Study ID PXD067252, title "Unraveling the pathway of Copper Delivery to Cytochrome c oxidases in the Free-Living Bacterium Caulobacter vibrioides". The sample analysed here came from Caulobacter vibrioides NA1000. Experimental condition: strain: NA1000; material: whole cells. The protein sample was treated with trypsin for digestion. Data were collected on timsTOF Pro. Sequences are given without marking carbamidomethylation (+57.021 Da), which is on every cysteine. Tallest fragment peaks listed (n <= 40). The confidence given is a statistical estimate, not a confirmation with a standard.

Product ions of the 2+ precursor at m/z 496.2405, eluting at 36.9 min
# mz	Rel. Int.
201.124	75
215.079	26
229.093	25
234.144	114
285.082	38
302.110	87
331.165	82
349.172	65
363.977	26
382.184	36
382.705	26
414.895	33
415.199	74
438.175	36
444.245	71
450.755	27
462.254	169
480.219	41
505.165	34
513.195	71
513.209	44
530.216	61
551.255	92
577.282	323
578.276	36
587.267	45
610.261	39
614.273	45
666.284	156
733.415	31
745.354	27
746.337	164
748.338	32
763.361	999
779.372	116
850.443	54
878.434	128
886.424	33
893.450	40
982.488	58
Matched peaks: 234.144 is y2 +SK | 349.172 is y3 +D | 462.254 is y4 +I | 577.282 is y5 +D | 763.361 is y6 +W | 382.184 is y6^2 | 415.199 is b3 +DLW | 331.165 is y3-H2O | 444.245 is y4-H2O | 745.354 is y6-H2O | 746.337 is y6-NH3 | 201.124 is a2
Proposed sequence: DLWDIDSK
P(correct): 0.99
Modifications: none; Molecular formula: C44H66N10O16; Calculated monoisotopic mass: 990.4658 Da; Precursor mass error: +0.6 ppm; Backbone bonds with an ion: 5 of 7; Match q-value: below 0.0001; Protein match: Energy-dependent translational throttle protein EttA (ettA, A0A0H3CA59); Precursor neutral mass: 990.466 Da; Order taken from the database: D1-L2, S7-K8